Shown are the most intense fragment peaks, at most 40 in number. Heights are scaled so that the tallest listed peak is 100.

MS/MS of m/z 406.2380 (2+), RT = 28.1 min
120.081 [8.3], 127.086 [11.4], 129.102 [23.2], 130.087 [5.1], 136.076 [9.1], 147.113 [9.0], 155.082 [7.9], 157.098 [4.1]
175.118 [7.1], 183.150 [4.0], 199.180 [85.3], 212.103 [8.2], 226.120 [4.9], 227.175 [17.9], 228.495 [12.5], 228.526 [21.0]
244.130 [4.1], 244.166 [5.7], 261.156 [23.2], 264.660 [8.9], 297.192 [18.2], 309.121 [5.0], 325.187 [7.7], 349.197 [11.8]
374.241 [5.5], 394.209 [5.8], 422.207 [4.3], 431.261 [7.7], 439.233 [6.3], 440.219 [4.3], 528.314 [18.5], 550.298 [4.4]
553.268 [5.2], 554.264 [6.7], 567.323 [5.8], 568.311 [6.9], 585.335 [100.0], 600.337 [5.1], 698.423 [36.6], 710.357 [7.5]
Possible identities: {"GPGDLKPK": 0.90}
Modifications: none
Mass error: +1.8 ppm
Share of listed intensity explained: 17%
Cleavages seen: 5 of 7
Species: Homo sapiens
Labelled peaks: a2+ at 127.086; y1-H2O+ at 129.102; y1-NH3+ at 130.087; y1+ at 147.113; b2+ at 155.082; b3+ at 212.103; y2+ at 244.166; b4-H2O+ at 309.121; b5-H2O+ at 422.207; b5+ at 440.219; b6-H2O+ at 550.298; b6+ at 568.311

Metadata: The sample analysed here came from Homo sapiens. Cells lysed in TEAB/SDC, reduced with TCEP, alkylated with iodoacetamide, trypsin-digested, SDC removed with TFA, desalted; 500 ng on a PepMap C18 nanoLC, 100 min gradient, Orbitrap Exploris 480, DDA Top40 with HCD. Sample conditions: strain: A549; material: cells. The peptides come from proteins digested with trypsin. These are HCD spectra acquired on Orbitrap Exploris 480.